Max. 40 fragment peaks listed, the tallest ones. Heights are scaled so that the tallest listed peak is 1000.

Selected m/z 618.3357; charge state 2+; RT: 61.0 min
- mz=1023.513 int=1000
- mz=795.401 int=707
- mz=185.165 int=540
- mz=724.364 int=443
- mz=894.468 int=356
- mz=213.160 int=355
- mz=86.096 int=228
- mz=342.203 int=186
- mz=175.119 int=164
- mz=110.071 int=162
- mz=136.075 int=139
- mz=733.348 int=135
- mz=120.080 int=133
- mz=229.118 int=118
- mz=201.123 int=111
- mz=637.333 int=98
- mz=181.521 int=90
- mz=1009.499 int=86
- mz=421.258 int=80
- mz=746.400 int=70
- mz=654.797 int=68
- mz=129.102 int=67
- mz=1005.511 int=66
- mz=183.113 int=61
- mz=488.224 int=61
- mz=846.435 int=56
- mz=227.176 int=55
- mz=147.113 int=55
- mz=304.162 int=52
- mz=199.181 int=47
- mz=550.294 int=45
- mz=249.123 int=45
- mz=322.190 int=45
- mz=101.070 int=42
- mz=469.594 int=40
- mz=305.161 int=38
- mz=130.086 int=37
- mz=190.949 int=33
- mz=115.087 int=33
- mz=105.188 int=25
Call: LVEVASSEVFR (prob. 99%)
Chemical formula: C55H90N14O18
Monoisotopic mass: 1234.6558 Da
Intensity explained: 76%
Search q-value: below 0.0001
Source protein: Cyclic nucleotide-binding domain-containing protein (TGME49_295850, A0A125YQM1)
Location: 1084-1094
Organism: Toxoplasma gondii
Precursor neutral mass: 1234.657 Da
Order not fixed by the main ion series: L1-V2
Identified fragments:
mz,ion
1023.51,y9
795.40,y7
185.17,a2
724.36,y6
894.47,y8
213.16,b2
86.10,Imm-L/I
342.20,b3
175.12,y1
120.08,Imm-F
229.12,internal VE
201.12,internal VE-CO
637.33,y5
421.26,y3
1005.51,y9-H2O
550.29,y4
322.19,y2
305.16,y2-NH3

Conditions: organism=Toxoplasma gondii ME49. The sample: strain: ME49; extract: in-gel tryptic digest. The digest was prepared with trypsin. Spectrometer: Orbitrap Eclipse.